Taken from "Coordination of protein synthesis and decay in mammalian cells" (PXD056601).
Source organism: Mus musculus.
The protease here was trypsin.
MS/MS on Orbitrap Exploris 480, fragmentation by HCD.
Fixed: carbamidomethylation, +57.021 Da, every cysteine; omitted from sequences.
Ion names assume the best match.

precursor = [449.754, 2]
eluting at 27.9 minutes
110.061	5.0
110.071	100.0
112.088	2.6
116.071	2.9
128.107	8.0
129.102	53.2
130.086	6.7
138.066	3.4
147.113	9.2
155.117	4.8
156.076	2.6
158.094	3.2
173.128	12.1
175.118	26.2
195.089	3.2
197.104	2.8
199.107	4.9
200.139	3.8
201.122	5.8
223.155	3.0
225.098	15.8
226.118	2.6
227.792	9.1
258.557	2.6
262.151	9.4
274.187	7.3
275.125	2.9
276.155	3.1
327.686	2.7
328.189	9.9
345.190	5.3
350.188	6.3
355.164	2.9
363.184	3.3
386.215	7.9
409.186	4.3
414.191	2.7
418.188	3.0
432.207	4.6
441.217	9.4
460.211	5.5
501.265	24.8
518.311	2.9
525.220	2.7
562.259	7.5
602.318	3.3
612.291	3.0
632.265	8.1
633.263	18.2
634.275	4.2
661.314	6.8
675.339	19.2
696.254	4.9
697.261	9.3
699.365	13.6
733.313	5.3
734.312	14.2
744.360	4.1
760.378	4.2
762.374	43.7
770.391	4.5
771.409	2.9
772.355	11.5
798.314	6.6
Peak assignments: y(1) at 147.113, y(2) at 276.155, y(4) at 501.265, y(5) at 602.318, y(6) at 699.365, y(6)++ at 350.188, y(7) at 770.391, b(2) at 200.139, y(1)-H2O at 129.102, y(1)-NH3 at 130.086
Call: KAPTPQEK - fairly high
Mods: none; Molecular formula: C39H67N11O13; From protein: General transcription factor IIF subunit 1 (Gtf2f1, Q3THK3); Position in protein: 328-335; Organism: Mus musculus; Order not fixed by the main ion series: P5-Q6